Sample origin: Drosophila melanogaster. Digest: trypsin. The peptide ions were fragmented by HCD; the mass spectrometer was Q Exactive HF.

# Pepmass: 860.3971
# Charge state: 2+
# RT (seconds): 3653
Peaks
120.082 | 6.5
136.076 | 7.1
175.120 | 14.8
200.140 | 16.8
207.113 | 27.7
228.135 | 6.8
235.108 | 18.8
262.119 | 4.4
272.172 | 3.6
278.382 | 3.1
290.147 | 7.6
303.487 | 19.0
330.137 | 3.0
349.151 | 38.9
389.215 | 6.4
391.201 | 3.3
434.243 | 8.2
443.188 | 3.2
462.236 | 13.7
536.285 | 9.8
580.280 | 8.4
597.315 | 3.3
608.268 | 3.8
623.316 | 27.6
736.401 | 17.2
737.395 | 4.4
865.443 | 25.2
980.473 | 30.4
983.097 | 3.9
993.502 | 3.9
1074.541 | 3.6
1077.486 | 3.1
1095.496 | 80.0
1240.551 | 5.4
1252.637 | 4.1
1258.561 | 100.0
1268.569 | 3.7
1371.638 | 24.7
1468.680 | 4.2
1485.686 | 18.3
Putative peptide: SFNLYDDELSFVDR
Certainty: confident
PTMs: none | Formula: C77H110N18O27 | Theoretical neutral mass: 1718.7788 Da | Mass error: +0.5 ppm | Bond coverage: 12 of 13 | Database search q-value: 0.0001 | From protein: Protein farnesyltransferase/geranylgeranyltransferase type-1 subunit alpha (Fnta, Q9VR31) | Protein positions: 165-178 | Protein's organism: Drosophila melanogaster | Observed mass: 1718.780 Da
Fragment annotation: imm. F (120.082), imm. Y (136.076), y1 (175.120), NL-CO internal (200.140), a2 (207.113), NL internal (228.135), b2 (235.108), FN internal (262.119), y2 (290.147), b3 (349.151), y3 (389.215), NLY internal (391.201), a4 (434.243), b4 (462.236), y4 (536.285), b5-NH3 (608.268), y5 (623.316), y6 (736.401), y7 (865.443), y8 (980.473), y9-H2O (1077.486), y9 (1095.496), y10-H2O (1240.551), y10 (1258.561), y11 (1371.638), y12 (1485.686)